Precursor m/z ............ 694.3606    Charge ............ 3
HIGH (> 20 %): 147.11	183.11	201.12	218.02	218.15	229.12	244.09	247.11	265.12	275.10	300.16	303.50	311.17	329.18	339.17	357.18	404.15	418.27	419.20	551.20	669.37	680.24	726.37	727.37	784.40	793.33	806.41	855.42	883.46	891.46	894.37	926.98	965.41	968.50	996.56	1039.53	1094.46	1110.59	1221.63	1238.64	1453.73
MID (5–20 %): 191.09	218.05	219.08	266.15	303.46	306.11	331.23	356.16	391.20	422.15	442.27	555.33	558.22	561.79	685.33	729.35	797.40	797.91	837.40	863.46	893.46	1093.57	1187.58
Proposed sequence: IDAGLSASQQNLVDNHSIAK
Match confidence: very strong, 99%
Modified residues: none
Theoretical neutral mass: 2080.0549 Da
Precursor mass error: +2.4 ppm
Matched intensity: 52%
Bonds covered: 16 of 19
From protein: Spectrin alpha chain (alpha-Spec, P13395)
Residues: 1027-1046
Taxon: Drosophila melanogaster
Neutral mass: 2080.060 Da
Explained peaks: y1 (147.11) | a2 (201.12) | y2 (218.15) | b2 (229.12) | internal DAG (244.09) | b3 (300.16) | a4 (329.18) | y3 (331.23) | b4-H2O (339.17) | b4 (357.18) | y4 (418.27) | y5 (555.33) | y6 (669.37) | y13^2 (727.37) | y7 (784.40) | y15-H2O^2 (797.40) | y15-NH3^2 (797.91) | y15^2 (806.41) | y8 (883.46) | y17^2 (891.46) | y18^2 (926.98) | y9 (996.56) | y10-NH3 (1093.57) | y10 (1110.59) | y11-NH3 (1221.63) | y11 (1238.64) | y13 (1453.73)
Another precursor seems to contribute: LSM(ox)ALESESYIK [z=2] - b4 (419.20) | y6 (726.37) | y7 (855.42) | y8 (968.50) | y9 (1039.53)

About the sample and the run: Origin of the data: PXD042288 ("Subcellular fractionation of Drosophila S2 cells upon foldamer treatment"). Organism: Drosophila melanogaster. The sample: material: cultured cells; medium: Schneider's Drosophila medium; time: 48 h. The peptides come from proteins digested with trypsin. Instrument used: Q Exactive HF. Fragmentation used: HCD.